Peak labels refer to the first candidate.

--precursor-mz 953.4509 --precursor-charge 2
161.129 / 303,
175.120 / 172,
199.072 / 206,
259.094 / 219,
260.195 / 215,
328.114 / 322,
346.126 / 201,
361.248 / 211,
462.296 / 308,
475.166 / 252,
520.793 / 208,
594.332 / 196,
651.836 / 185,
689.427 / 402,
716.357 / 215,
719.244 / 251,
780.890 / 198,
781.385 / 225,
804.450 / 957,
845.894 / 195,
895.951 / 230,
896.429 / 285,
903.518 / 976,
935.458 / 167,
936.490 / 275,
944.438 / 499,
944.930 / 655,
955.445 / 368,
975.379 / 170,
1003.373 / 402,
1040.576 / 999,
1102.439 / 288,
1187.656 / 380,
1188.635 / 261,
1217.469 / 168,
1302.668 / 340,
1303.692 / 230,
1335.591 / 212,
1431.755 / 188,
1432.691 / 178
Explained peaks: no assignments
Best match: not identified
Neutral mass: 1904.887 Da

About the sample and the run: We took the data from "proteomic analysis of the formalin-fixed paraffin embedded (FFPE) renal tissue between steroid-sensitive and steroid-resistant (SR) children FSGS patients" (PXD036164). Species of origin: Homo sapiens. Recorded for this sample: material: kidney biopsy, formalin-fixed paraffin-embedded; clinical group: focal segmental glomerulosclerosis (children). Proteins were digested with trypsin. The fragmentation method was HCD, and the measurements were made on Q Exactive HF.